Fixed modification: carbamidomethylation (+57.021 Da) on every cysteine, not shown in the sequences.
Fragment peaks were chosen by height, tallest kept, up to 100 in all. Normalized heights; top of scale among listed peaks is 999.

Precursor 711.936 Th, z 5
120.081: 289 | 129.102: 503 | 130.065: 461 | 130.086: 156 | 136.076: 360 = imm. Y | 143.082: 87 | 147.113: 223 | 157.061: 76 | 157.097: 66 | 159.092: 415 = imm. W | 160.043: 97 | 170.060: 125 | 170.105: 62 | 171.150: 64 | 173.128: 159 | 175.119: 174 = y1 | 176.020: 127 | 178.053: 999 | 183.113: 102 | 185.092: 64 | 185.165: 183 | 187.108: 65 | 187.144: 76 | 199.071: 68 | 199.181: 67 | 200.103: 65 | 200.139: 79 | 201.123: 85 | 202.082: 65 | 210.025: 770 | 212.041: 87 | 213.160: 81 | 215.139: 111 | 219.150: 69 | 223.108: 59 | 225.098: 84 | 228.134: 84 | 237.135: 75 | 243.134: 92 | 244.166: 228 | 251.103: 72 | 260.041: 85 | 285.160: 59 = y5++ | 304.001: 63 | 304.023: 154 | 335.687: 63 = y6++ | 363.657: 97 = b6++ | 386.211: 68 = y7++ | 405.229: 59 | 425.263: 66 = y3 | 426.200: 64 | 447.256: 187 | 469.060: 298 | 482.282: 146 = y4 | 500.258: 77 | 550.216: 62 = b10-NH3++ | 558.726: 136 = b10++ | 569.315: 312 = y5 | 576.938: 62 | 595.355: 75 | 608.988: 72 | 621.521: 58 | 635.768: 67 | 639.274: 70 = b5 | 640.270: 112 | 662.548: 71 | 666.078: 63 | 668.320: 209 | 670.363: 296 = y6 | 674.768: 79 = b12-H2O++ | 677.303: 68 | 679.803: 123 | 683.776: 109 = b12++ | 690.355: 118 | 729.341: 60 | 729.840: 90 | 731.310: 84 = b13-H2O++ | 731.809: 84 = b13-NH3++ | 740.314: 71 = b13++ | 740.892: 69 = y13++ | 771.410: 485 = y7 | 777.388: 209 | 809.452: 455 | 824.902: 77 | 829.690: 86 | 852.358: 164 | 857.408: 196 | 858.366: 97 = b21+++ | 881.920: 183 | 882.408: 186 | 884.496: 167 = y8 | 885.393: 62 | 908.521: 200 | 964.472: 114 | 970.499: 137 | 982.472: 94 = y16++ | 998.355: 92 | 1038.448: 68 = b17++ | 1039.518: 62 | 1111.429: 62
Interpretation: KEDEHSSTSDYSLICWHHICSVLTTSGHLR - very strong, 99%
Formula: C151H231N45O51S2
Theoretical neutral mass: 3554.6307 Da
Explained intensity: 26%
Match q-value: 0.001
Taxon: Homo sapiens
Precursor neutral mass: 3554.644 Da
Residues the ladder does not order: K1-H5, S7-D10, Y11-S12, C15-H17, H18-S21, H28-L29

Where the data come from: The sample analysed here came from Homo sapiens. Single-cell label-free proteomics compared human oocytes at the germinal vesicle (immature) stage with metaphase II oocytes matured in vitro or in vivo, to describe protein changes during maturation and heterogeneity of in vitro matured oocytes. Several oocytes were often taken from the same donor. Sample details: material: oocyte (single cell); time: metaphase II; treatment: in vitro maturation. The peptides result from digestion with trypsin. Acquisition details: instrument Q Exactive HF, fragmentation HCD.